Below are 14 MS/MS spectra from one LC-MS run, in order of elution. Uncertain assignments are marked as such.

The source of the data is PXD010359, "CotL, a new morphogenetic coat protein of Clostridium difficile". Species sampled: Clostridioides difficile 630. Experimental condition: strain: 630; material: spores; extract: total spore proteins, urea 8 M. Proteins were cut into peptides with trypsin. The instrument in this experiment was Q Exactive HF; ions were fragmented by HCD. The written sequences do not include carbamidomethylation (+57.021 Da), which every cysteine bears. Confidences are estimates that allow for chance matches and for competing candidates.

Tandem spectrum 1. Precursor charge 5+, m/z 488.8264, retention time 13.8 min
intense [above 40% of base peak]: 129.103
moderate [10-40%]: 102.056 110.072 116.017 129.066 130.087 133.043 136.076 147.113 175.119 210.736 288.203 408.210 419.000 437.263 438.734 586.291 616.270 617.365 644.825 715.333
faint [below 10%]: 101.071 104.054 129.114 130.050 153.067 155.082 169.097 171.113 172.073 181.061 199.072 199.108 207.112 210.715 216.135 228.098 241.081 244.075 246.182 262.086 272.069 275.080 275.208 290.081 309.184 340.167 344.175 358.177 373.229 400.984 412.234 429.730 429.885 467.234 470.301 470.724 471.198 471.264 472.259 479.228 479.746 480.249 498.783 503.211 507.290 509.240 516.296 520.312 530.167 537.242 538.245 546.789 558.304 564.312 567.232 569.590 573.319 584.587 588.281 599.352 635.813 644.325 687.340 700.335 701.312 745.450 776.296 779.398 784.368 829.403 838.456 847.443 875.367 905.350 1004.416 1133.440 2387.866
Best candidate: VNRSEECEECNGTGAKPGTSKK selected as M+2
Estimated confidence: 0.95
Competing matches: none close
Monoisotopic mass: 2437.0962 Da
Intensity explained: 52%
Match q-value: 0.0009
Residues the ladder does not order: V1-E5, G12-T13, G14-A15, G18-S20
Ions assigned: 147.113 is y1, 275.208 is y2, 520.312 is y5, 617.365 is y6, 309.184 is y6²⁺, 745.450 is y7, 373.229 is y7²⁺, 437.263 is y9²⁺, 516.296 is y11²⁺, 573.319 is y12²⁺, 586.291 is b5, 715.333 is b6, 358.177 is b6²⁺, 875.367 is b7, 1004.416 is b8, 1133.440 is b9, 567.232 is b9²⁺, 129.103 is y1-H2O, 130.087 is y1-NH3, 599.352 is y6-H2O, 507.290 is y11-H2O²⁺, 564.312 is y12-H2O²⁺, 644.325 is y13-H2O²⁺, 644.825 is y13-NH3²⁺, 687.340 is a6, 102.056 is immonium E, 129.114 is immonium R, 133.043 is immonium C(cam)

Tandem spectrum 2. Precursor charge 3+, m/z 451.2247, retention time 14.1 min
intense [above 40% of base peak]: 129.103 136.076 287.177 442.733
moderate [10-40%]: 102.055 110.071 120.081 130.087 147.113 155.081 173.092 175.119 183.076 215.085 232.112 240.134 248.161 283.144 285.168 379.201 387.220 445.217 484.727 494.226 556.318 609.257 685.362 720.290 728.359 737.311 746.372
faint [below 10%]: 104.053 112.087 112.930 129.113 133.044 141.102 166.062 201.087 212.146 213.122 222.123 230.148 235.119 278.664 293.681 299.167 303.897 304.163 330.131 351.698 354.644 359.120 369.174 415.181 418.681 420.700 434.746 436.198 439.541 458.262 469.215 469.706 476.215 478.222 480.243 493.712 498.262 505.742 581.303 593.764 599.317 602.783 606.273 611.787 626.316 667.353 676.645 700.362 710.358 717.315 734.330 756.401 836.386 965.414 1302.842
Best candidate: KEKEVQDDMTK selected as M+1
Estimated confidence: 0.99
Competing matches: none close
Monoisotopic mass: 1349.6497 Da
Intensity explained: 32%
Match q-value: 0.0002
Residues the ladder does not order: E2-K3
Ions assigned: 147.113 is y1, 248.161 is y2, 379.201 is y3, 494.226 is y4, 609.257 is y5, 737.311 is y6, 836.386 is y7, 965.414 is y8, 611.787 is y10²⁺, 602.783 is b10²⁺, 129.103 is y1-H2O, 130.087 is y1-NH3, 476.215 is y4-H2O, 720.290 is y6-NH3, 240.134 is b2-H2O, 498.262 is b4-NH3, 299.167 is b5-NH3²⁺, 478.222 is b8-NH3²⁺, 593.764 is b10-H2O²⁺, 230.148 is a2, 445.217 is prec-NH3³⁺, 359.120 is internal QDD, 102.055 is immonium E, 104.053 is immonium M

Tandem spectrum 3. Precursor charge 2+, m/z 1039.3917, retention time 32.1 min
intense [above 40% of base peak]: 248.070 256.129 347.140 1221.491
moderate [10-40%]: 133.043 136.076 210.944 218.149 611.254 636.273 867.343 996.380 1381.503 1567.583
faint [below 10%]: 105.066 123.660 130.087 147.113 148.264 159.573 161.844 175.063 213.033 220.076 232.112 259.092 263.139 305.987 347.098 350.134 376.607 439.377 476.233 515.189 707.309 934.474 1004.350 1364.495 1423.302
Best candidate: SCVYGECPQECACEEAK selected as M+1
Estimated confidence: 0.99
Competing matches: none close
Monoisotopic mass: 2075.7693 Da
Intensity explained: 69%
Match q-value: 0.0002
Residues the ladder does not order: S1-C2, G5-E6, P8-Q9
Ions assigned: 147.113 is y1, 218.149 is y2, 476.233 is y4, 636.273 is y5, 707.309 is y6, 867.343 is y7, 996.380 is y8, 1221.491 is y10, 611.254 is y10²⁺, 1381.503 is y11, 1567.583 is y13, 248.070 is b2, 347.140 is b3, 130.087 is y1-NH3, 1364.495 is y11-NH3, 220.076 is a2, 259.092 is internal EE, 263.139 is internal VY, 350.134 is internal YGE, 133.043 is immonium C(cam), 136.076 is immonium Y

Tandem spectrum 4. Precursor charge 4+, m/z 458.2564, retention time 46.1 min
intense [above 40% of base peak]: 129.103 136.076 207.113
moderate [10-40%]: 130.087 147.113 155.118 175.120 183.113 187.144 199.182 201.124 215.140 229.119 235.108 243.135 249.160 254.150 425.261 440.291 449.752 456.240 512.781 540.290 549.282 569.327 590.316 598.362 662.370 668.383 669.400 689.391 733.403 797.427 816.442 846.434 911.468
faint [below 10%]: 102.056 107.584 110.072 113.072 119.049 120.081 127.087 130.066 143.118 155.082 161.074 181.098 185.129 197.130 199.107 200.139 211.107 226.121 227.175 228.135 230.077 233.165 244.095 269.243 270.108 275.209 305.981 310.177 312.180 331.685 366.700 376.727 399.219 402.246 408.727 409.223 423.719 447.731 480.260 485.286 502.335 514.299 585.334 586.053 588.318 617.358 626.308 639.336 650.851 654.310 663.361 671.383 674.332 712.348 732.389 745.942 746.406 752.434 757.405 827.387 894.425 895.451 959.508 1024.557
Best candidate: LEVKDATILNDDNIKK selected as M+1
Estimated confidence: 0.90
Competing matches: none close
Monoisotopic mass: 1827.9942 Da
Intensity explained: 18%
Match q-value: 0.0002
Residues the ladder does not order: L1-E2, V3-D5, A6-T7, N13-I14
Ions assigned: 147.113 is y1, 275.209 is y2, 502.335 is y4, 617.358 is y5, 732.389 is y6, 366.700 is y6²⁺, 846.434 is y7, 423.719 is y7²⁺, 959.508 is y8, 480.260 is y8²⁺, 243.135 is b2, 585.334 is b5, 757.405 is b7, 129.103 is y1-H2O, 130.087 is y1-NH3, 639.336 is b6-NH3, 712.348 is b13-H2O²⁺, 215.140 is a2, 102.056 is immonium E

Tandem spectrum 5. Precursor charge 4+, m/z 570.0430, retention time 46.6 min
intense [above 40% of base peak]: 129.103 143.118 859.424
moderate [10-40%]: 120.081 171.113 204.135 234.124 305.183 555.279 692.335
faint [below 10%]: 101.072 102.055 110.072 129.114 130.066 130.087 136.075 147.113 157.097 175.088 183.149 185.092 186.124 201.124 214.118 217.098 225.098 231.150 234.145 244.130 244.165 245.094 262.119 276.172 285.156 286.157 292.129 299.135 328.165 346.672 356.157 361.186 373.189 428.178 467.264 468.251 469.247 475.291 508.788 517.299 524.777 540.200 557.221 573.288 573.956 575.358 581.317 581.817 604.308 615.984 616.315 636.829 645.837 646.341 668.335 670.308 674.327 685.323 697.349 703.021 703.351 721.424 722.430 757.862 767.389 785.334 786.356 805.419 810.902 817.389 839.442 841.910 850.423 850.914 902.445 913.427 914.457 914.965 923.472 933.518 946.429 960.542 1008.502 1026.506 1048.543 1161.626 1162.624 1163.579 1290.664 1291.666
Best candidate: AVNFKPSNEEIDKLHSYTGK
Estimated confidence: 0.99
Competing matches: none close
Monoisotopic mass: 2276.1437 Da
Error: -0.4 ppm
Intensity explained: 82%
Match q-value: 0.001
Residues the ladder does not order: A1-V2, N8-E9
Ions assigned: 147.113 is y1, 204.135 is y2, 305.183 is y3, 468.251 is y4, 555.279 is y5, 692.335 is y6, 346.672 is y6²⁺, 805.419 is y7, 933.518 is y8, 467.264 is y8²⁺, 1048.543 is y9, 524.777 is y9²⁺, 1161.626 is y10, 581.317 is y10²⁺, 1290.664 is y11, 645.837 is y11²⁺, 767.389 is y13²⁺, 810.902 is y14²⁺, 859.424 is y15²⁺, 573.288 is y15³⁺, 923.472 is y16²⁺, 615.984 is y16³⁺, 703.021 is y18³⁺, 171.113 is b2, 285.156 is b3, 129.103 is y1-H2O, 130.087 is y1-NH3, 186.124 is y2-H2O, 674.327 is y6-H2O, 636.829 is y11-H2O²⁺, 850.423 is y15-H2O²⁺, 850.914 is y15-NH3²⁺, 914.457 is y16-H2O²⁺, 914.965 is y16-NH3²⁺, 143.118 is a2, 157.097 is internal PS-CO, 185.092 is internal PS, 214.118 is internal VN, 225.098 is internal HS, 234.124 is internal NF-CO, 244.130 is internal DK, 262.119 is internal NF, 276.172 is internal FK, 299.135 is internal PSN, 361.186 is internal VNF, 428.178 is internal PSNE, 557.221 is internal PSNEE, 670.308 is internal PSNEEI, 102.055 is immonium E, 110.072 is immonium H, 120.081 is immonium F, 136.075 is immonium Y, 581.817 is y10²⁺ isotope, 616.315 is y16³⁺ isotope, 1162.624 is y10 isotope, 1291.666 is y11 isotope

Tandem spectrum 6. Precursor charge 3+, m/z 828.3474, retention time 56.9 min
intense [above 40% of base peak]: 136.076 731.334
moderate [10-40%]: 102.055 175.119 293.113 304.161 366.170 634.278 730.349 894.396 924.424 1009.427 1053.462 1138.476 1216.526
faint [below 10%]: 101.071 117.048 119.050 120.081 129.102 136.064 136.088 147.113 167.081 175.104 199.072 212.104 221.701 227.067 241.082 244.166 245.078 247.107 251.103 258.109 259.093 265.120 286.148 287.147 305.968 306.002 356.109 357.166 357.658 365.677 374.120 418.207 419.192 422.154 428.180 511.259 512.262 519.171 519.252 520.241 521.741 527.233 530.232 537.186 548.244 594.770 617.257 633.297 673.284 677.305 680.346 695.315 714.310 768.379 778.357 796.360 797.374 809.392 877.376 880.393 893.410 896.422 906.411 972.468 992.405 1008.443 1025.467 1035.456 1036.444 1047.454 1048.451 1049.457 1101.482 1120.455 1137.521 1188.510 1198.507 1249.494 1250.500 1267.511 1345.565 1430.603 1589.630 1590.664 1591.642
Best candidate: EDFRFTQEYEEDYPNTN[Deamidated]ER
Estimated confidence: 0.85
Competing matches: EDFRFTQEYEEDYPN[Deamidated]TNER, 0.10
The fragments leave the site open.
Monoisotopic mass: 2482.0197 Da
Error: +0.3 ppm
Intensity explained: 80%
Residues the ladder does not order: E1-D2, F3-R4
Ions assigned (first sequence): 175.119 is y1, 304.161 is y2, 419.192 is y3, 520.241 is y4, 634.278 is y5, 731.334 is y6, 366.170 is y6²⁺, 894.396 is y7, 1009.427 is y8, 1138.476 is y9, 1267.511 is y10, 245.078 is b2, 548.244 is b4, 695.315 is b5, 796.360 is b6, 924.424 is b7, 1053.462 is b8, 527.233 is b8²⁺, 1216.526 is b9, 1345.565 is b10, 673.284 is b10²⁺, 1589.630 is b12, 286.148 is y2-H2O, 617.257 is y5-NH3, 714.310 is y6-NH3, 357.166 is y6-H2O²⁺, 357.658 is y6-NH3²⁺, 877.376 is y7-NH3, 992.405 is y8-NH3, 1120.455 is y9-H2O, 1249.494 is y10-H2O, 1250.500 is y10-NH3, 227.067 is b2-H2O, 530.232 is b4-H2O, 677.305 is b5-H2O, 778.357 is b6-H2O, 906.411 is b7-H2O, 1035.456 is b8-H2O, 1036.444 is b8-NH3, 1198.507 is b9-H2O, 102.055 is a1, 896.422 is a7, 1025.467 is a8, 212.104 is internal PN, 241.082 is internal EE-H2O, 258.109 is internal QE, 259.093 is internal EE, 265.120 is internal EY-CO, 293.113 is internal EY, 356.109 is internal EED-H2O, 374.120 is internal EED, 422.154 is internal EYE, 428.180 is internal PNTN[Deamidated], 537.186 is internal YEED, 101.071 is immonium Q, 120.081 is immonium F, 136.076 is immonium Y

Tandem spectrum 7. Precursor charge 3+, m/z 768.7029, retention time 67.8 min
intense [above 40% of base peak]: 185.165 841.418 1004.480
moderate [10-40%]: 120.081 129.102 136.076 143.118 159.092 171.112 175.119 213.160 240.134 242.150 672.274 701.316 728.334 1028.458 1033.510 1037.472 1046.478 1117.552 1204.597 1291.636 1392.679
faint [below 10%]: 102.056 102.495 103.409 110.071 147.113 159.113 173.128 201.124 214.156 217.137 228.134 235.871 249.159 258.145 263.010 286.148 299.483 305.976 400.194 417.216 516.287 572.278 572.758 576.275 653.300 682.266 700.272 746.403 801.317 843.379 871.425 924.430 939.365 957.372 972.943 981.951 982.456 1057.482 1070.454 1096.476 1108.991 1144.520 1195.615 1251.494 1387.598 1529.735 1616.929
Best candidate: LVEDGGFGHTSSLYIDD[Dehydrated]VNQR
Estimated confidence: 0.45
Competing matches: LVEDGGFGHTSSLYID[Dehydrated]DVNQR, 0.45
The fragments leave the site open.
Ions assigned (first sequence): 175.119 is y1, 417.216 is y3, 516.287 is y4, 728.334 is y6, 841.418 is y7, 1004.480 is y8, 1117.552 is y9, 1204.597 is y10, 1291.636 is y11, 1392.679 is y12, 1529.735 is y13, 924.430 is y17²⁺, 981.951 is y18²⁺, 1046.478 is y19²⁺, 213.160 is b2, 286.148 is y2-NH3, 400.194 is y3-NH3, 972.943 is y18-H2O²⁺, 1037.472 is y19-H2O²⁺, 185.165 is a2, 173.128 is internal SL-CO, 201.124 is internal SL, 102.056 is immonium E, 110.071 is immonium H, 120.081 is immonium F, 136.076 is immonium Y, 982.456 is y18²⁺ isotope

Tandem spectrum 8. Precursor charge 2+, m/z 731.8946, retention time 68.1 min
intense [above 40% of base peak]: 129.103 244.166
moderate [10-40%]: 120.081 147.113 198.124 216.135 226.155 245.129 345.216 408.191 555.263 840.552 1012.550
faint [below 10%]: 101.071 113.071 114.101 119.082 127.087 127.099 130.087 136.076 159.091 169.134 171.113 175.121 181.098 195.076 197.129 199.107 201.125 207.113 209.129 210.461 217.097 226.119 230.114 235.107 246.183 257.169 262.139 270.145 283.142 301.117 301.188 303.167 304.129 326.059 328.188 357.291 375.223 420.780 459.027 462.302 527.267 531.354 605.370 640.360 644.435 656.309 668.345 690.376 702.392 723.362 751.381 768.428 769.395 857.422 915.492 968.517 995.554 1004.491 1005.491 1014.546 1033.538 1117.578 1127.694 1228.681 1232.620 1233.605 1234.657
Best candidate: FSSKPFYFITPK selected as M+1
Estimated confidence: 0.99
Competing matches: none close
Monoisotopic mass: 1460.7704 Da
Intensity explained: 63%
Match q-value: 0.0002
Residues the ladder does not order: F1-S2, S3-K4
Ions assigned: 147.113 is y1, 244.166 is y2, 345.216 is y3, 605.370 is y5, 768.428 is y6, 915.492 is y7, 1012.550 is y8, 235.107 is b2, 857.422 is b7, 1004.491 is b8, 1117.578 is b9, 129.103 is y1-H2O, 130.087 is y1-NH3, 226.155 is y2-H2O, 328.188 is y3-NH3, 217.097 is b2-H2O, 304.129 is b3-H2O, 207.113 is a2, 303.167 is internal SSK, 408.191 is internal PFY, 555.263 is internal PFYF, 668.345 is internal PFYFI, 769.395 is internal PFYFIT, 120.081 is immonium F, 136.076 is immonium Y, 1005.491 is b8 isotope

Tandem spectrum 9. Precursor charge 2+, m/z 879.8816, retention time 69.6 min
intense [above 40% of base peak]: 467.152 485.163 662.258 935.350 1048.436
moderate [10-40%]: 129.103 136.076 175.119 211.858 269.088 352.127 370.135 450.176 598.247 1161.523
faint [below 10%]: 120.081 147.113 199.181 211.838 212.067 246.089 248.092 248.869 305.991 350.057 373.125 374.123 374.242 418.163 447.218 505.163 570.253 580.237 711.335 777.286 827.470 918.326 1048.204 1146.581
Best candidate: N[Ammonia-loss]NGTDLIIGTDPDCDR
Estimated confidence: 0.35
Competing matches: NN[Ammonia-loss]GTDLIIGTDPDCDR, 0.35; none of these, 0.30
The fragments leave the site open.
Ions assigned (first sequence): 175.119 is y1, 450.176 is y3, 662.258 is y5, 777.286 is y6, 935.350 is y8, 1048.436 is y9, 1161.523 is y10, 212.067 is b2, 269.088 is b3, 370.135 is b4, 485.163 is b5, 598.247 is b6, 711.335 is b7, 918.326 is y8-NH3, 352.127 is b4-H2O, 467.152 is b5-H2O, 580.237 is b6-H2O, 570.253 is a6

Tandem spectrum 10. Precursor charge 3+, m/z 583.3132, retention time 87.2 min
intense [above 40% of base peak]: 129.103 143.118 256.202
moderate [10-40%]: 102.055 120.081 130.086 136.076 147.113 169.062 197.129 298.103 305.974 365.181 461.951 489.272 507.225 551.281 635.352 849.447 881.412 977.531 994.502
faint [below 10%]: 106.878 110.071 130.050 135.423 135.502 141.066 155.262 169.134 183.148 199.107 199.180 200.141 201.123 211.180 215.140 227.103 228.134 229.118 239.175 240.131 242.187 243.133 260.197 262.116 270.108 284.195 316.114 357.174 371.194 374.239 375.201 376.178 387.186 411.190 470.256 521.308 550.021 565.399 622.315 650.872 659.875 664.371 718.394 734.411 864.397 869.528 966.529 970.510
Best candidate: EGELEVLKDVNFNLK selected as M+1
Estimated confidence: 0.99
Competing matches: none close
Monoisotopic mass: 1745.9200 Da
Intensity explained: 34%
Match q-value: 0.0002
Residues the ladder does not order: E1-E3, E5-L7, D9-V10
Ions assigned: 147.113 is y1, 260.197 is y2, 374.239 is y3, 521.308 is y4, 635.352 is y5, 849.447 is y7, 489.272 is y8²⁺, 659.875 is y11²⁺, 316.114 is b3, 129.103 is y1-H2O, 130.086 is y1-NH3, 242.187 is y2-H2O, 650.872 is y11-H2O²⁺, 169.062 is b2-H2O, 298.103 is b3-H2O, 411.190 is b4-H2O, 102.055 is a1, 375.201 is internal FNL, 120.081 is immonium F

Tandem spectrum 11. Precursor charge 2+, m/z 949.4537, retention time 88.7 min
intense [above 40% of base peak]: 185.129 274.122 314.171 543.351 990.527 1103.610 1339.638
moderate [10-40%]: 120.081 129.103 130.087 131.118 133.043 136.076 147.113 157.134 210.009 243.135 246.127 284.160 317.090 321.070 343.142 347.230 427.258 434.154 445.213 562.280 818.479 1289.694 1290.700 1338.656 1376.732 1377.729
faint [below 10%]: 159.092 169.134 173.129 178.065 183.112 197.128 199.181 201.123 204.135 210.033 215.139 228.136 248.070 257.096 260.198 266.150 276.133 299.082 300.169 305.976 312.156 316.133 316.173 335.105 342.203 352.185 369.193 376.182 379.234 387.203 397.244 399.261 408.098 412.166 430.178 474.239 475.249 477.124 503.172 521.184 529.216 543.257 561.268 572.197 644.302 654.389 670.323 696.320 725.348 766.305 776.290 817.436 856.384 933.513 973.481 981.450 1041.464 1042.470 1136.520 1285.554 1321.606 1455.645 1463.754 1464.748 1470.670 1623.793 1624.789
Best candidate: LCCSSWLGDFQPVSIK selected as M+1
Estimated confidence: 0.99
Competing matches: none close
Monoisotopic mass: 1895.8910 Da
Intensity explained: 50%
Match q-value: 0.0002
Residues the ladder does not order: L1-C2, F10-Q11, P12-V13
Ions assigned: 147.113 is y1, 260.198 is y2, 347.230 is y3, 543.351 is y5, 818.479 is y7, 933.513 is y8, 990.527 is y9, 1103.610 is y10, 1289.694 is y11, 1376.732 is y12, 1463.754 is y13, 1623.793 is y14, 274.122 is b2, 434.154 is b3, 521.184 is b4, 129.103 is y1-H2O, 130.087 is y1-NH3, 654.389 is y6-NH3, 503.172 is b4-H2O, 776.290 is b6-H2O, 246.127 is a2, 266.150 is internal PVS-H2O, 284.160 is internal PVS, 317.090 is internal CSS-H2O, 335.105 is internal CSS, 369.193 is internal SWL-H2O, 387.203 is internal SWL, 397.244 is internal PVSI, 408.098 is internal CCS, 474.239 is internal SSWL, 120.081 is immonium F, 133.043 is immonium C(cam), 159.092 is immonium W, 1290.700 is y11 isotope, 1377.729 is y12 isotope, 1464.748 is y13 isotope, 1624.789 is y14 isotope

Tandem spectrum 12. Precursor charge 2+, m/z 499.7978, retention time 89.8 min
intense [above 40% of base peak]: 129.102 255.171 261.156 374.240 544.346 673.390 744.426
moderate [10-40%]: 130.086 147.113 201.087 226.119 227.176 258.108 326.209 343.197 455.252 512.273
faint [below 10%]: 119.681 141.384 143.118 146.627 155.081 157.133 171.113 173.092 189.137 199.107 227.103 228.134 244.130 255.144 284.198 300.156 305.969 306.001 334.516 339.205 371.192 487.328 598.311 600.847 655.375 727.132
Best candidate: [Formyl]-LIAEGILNK
Estimated confidence: 0.90
Competing matches: none close
Monoisotopic mass: 997.5808 Da
Error: +0.3 ppm
Intensity explained: 86%
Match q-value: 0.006
Residues the ladder does not order: L1-I2
Ions assigned: 147.113 is y1, 261.156 is y2, 374.240 is y3, 487.328 is y4, 544.346 is y5, 673.390 is y6, 744.426 is y7, 255.171 is b2, 326.209 is b3, 455.252 is b4, 512.273 is b5, 129.102 is y1-H2O, 130.086 is y1-NH3, 244.130 is y2-NH3, 655.375 is y6-H2O, 227.176 is a2, 143.118 is internal GI-CO, 171.113 is internal GI, 173.092 is internal AE-CO, 201.087 is internal AE, 228.134 is internal LN, 258.108 is internal AEG, 284.198 is internal GIL, 300.156 is internal EGI, 371.192 is internal IAEG

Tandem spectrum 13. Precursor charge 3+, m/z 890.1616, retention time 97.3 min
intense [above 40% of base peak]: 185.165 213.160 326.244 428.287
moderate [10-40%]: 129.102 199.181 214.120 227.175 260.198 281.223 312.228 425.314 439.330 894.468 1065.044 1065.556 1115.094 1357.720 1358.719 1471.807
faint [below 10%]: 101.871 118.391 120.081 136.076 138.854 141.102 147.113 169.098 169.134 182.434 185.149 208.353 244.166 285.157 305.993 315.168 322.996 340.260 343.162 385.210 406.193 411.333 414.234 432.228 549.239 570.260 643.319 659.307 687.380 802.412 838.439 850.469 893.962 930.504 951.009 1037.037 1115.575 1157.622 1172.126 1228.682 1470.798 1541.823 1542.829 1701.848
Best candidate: VLILVGDGLSSAAIEANLKDCVPAIK selected as M+2
Estimated confidence: 0.85
Competing matches: VLILVGDGLSSAAIEAN[Deamidated]LKDCVPAIK selected as M+1, 0.10
Either deamidation, or the instrument picked a heavier isotope.
Monoisotopic mass: 2665.4724 Da
Intensity explained: 70%
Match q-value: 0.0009
Residues the ladder does not order: V1-L2, G6-L9, S11-A12, N17-L18, C21-V22, P23-A24
Ions assigned (first sequence): 147.113 is y1, 260.198 is y2, 428.287 is y4, 687.380 is y6, 802.412 is y7, 930.504 is y8, 1157.622 is y10, 1228.682 is y11, 1357.720 is y12, 1470.798 is y13, 1541.823 is y14, 850.469 is y16²⁺, 893.962 is y17²⁺, 1065.044 is y21²⁺, 213.160 is b2, 326.244 is b3, 439.330 is b4, 129.102 is y1-H2O, 185.165 is a2, 411.333 is a4, 141.102 is internal PA-CO, 169.098 is internal PA, 199.181 is internal LI-CO, 227.175 is internal LI, 340.260 is internal LIL, 343.162 is internal GDGL, 385.210 is internal LVGD, 894.468 is y17²⁺ isotope, 1358.719 is y12 isotope, 1471.807 is y13 isotope, 1542.829 is y14 isotope

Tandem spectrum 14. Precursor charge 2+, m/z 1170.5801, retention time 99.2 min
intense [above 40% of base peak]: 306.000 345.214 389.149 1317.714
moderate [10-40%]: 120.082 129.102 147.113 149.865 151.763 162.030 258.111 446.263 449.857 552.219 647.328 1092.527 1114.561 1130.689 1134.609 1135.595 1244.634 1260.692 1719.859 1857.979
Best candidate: MEQYVEELGMTVGEALLTPTK selected as M+1
Estimated confidence: 0.90
Competing matches: none close
Monoisotopic mass: 2338.1436 Da
Intensity explained: 54%
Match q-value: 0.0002
Residues the ladder does not order: M1-Q3, V5-L8, M10-L17, P19-T20
Ions assigned: 147.113 is y1, 345.214 is y3, 446.263 is y4, 1260.692 is y12, 1317.714 is y13, 389.149 is b3, 552.219 is b4, 129.102 is y1-H2O, 258.111 is internal EQ